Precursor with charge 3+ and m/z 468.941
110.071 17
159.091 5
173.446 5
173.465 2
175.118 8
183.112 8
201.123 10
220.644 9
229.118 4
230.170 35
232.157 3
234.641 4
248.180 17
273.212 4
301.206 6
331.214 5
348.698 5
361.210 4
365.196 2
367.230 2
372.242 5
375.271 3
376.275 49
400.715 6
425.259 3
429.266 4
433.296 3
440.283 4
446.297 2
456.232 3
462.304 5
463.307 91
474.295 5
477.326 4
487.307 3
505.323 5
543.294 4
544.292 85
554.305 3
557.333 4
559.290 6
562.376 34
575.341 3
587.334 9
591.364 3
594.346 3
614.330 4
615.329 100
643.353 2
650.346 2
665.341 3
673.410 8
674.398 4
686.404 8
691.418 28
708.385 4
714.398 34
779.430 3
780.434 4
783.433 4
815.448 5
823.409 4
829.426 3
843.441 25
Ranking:
* [+229.1629]-AAGDAVEVSK[+229.1629] (confidence 99%)
Mods: a TMT 6/10/11-plex tag on the N-terminus and a TMT 6/10/11-plex tag on K10
Formula: C55[13C]8H107N13[15N]2O20
Theoretical neutral mass: 1403.8026 Da
Intensity explained: 74%
Backbone bonds with an ion: 9 of 9
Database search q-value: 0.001
Protein match: Mitochondrial import receptor subunit TOM9-2 (TOM9-2, Q9FNC9)
Taxon: Arabidopsis thaliana
Measured neutral mass: 1403.801 Da
Order not shown by the fragments: none
Interpreted peaks: 201.12 -> internal VE-CO, 229.12 -> internal VE, 230.17 -> cleaved tag, 232.16 -> y2++, 273.21 -> a1, 301.21 -> b1, 372.24 -> b2, 376.28 -> y1, 429.27 -> b3, 463.31 -> y2, 544.29 -> b4, 562.38 -> y3, 587.33 -> a5, 615.33 -> b5, 673.41 -> y4-H2O, 674.40 -> y4-NH3, 686.40 -> a6, 691.42 -> y4, 714.40 -> b6, 815.45 -> a7, 843.44 -> b7

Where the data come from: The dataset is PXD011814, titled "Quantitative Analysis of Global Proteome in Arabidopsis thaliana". The sample comes from Arabidopsis thaliana. Recorded for this sample: material: seedling. Proteins were subjected to digestion with trypsin. For these measurements the instrument was Q Exactive and fragmentation was done by HCD.